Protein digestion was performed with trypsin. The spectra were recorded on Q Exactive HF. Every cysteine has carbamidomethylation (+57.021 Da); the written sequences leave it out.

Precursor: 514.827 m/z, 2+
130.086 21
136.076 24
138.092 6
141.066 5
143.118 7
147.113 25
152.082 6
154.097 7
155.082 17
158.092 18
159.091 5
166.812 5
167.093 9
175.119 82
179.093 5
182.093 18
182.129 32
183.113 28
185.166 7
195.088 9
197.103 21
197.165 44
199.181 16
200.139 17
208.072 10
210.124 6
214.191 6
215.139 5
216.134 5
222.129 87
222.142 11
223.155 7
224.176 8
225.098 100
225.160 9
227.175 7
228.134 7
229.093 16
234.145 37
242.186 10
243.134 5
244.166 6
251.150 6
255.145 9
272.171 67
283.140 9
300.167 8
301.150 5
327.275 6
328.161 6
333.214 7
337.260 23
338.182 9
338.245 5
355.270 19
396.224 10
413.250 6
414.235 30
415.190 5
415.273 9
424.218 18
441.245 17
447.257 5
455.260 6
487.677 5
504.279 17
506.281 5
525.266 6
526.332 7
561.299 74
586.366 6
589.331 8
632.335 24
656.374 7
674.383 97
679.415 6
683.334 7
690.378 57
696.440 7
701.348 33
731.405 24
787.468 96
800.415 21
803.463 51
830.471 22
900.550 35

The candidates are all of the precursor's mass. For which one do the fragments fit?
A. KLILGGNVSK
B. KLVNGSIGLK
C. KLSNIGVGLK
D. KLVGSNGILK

Best fit: A

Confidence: 0.99
Fragment matches: 147.113 [y1]; 234.145 [y2]; 333.214 [y3]; 447.257 [y4]; 504.279 [y5]; 561.299 [y6]; 674.383 [y7]; 787.468 [y8]; 900.550 [y9]; 242.186 [b2]; 355.270 [b3]; 696.440 [b7]; 130.086 [y1-NH3]; 216.134 [y2-H2O]; 656.374 [y7-H2O]; 224.176 [b2-H2O]; 225.160 [b2-NH3]; 337.260 [b3-H2O]; 338.245 [b3-NH3]; 679.415 [b7-NH3]; 214.191 [a2]; 327.275 [a3]; 228.134 [internal-LGG]; 229.093 [internal-GGN]; 283.140 [internal-NVS-H2O]; 301.150 [internal-NVS]; 328.161 [internal-GGNV]